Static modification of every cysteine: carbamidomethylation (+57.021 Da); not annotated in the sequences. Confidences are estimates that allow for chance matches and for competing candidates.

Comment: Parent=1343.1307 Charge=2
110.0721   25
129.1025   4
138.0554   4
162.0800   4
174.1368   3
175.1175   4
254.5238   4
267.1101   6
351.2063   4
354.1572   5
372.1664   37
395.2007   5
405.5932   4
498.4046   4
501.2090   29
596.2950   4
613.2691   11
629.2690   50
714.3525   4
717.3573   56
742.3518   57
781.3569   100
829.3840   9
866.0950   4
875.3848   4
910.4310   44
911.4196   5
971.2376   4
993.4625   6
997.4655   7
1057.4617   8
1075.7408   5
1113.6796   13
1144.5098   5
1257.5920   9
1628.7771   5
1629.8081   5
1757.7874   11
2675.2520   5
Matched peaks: y(7)+ (781.3569), b(6)+ (742.3518), y(7)-CH4SO+ (717.3573), b(5)+ (629.2690), b(8)-H2O+ (910.4310), b(3)+ (372.1664), b(4)+ (501.2090), immonium H (110.0721), y(16)+ (1757.7874), y(5)+ (613.2691), b(7)+ (829.3840), b(11)+ (1257.5920), y(9)+ (1057.4617), b(9)-H2O+ (997.4655), int HE (267.1101), b(15)+ (1628.7771), b(8)-NH3+ (911.4196), b(10)+ (1144.5098), y(3)+ (395.2007), b(3)-H2O+ (354.1572), a(6)+ (714.3525), y(1)-H2O+ (129.1025)
Call: AYHEQLSVSEISNAVFEPASMM(+15.99)TK [likely]; or AYHEQLSVSEISNAVFEPASM(+15.99)MTK [unlikely]
The fragments leave the site open.
Measured neutral mass: 2684.247 Da

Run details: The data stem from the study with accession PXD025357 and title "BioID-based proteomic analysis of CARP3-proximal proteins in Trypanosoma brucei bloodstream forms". This one is from Trypanosoma brucei. Digestion enzyme: trypsin. The spectra were recorded on Q Exactive. Fragment peaks have been charge-reduced to 1+ wherever their charge could be determined.